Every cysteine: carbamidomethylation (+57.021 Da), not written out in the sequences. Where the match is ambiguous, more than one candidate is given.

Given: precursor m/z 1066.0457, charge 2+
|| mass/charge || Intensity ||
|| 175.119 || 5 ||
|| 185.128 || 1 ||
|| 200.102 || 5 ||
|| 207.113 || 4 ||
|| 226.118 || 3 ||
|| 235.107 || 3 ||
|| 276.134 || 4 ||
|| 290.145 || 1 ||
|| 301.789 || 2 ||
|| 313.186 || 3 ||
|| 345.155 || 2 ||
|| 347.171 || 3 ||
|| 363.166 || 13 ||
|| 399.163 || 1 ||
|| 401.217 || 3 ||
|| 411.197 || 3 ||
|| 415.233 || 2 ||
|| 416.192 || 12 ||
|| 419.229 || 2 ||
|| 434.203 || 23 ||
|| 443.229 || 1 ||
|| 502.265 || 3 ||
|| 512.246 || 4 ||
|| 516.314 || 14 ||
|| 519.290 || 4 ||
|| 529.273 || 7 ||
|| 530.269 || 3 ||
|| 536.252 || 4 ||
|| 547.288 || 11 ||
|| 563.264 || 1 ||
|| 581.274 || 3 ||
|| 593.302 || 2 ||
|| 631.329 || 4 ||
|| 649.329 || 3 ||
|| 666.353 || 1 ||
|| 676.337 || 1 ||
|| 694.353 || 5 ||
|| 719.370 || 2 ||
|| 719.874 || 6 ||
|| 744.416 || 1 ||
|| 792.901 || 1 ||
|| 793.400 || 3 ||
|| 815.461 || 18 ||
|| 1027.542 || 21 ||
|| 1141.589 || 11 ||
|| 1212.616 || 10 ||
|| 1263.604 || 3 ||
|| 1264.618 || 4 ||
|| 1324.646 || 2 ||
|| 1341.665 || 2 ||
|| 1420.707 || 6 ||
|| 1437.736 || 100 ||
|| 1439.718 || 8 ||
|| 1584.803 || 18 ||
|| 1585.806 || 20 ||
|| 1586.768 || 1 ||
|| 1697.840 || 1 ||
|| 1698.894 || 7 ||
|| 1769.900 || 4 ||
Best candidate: SFQALFPQANPDALDLLDR 99%
PTMs: none; Chemical formula: C96H147N25O30; Calculated monoisotopic mass: 2130.0746 Da; Precursor mass error: +1.1 ppm; Bond coverage: 13 of 18; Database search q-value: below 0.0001; Observed mass: 2130.077 Da; Stretches of unproven order: S1-F2, P7-Q8, P11-D12, L14-D15
Fragment assignments:
  175.119 y1+
  185.128 AL internal
  200.102 QA internal
  207.113 a2+
  226.118 PQ internal
  235.107 b2+
  276.134 FQ internal
  290.145 y2+
  313.186 QAL internal
  345.155 b3-H2O+
  347.171 FQA internal
  363.166 b3+
  411.197 PQAN internal
  416.192 b4-H2O+
  434.203 b4+
  516.314 y4+
  519.290 a5+
  529.273 b5-H2O+
  547.288 b5+
  676.337 b6-H2O+
  694.353 b6+
  719.370 y13++
  744.416 y6+
  792.901 y14++
  815.461 y7+
  1027.542 y9+
  1141.589 y10+
  1212.616 y11+
  1420.707 y13-NH3+
  1437.736 y13+
  1584.803 y14+
  1585.806 y14+ iso1

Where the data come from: The sample comes from Sordaria macrospora. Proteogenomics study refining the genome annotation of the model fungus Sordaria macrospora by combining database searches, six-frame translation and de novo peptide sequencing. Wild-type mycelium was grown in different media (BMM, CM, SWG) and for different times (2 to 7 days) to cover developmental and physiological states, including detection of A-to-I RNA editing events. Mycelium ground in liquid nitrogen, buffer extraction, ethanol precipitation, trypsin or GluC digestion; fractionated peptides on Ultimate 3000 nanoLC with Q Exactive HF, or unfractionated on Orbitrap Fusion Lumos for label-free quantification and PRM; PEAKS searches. Conditions of this sample: strain: R19027 (wild type); genotype: wild type; genome: PRJNA391581; material: mycelium; time: 7 days; medium: BMM liquid medium; method: trypsin digestion, pH 8. Enzyme: trypsin.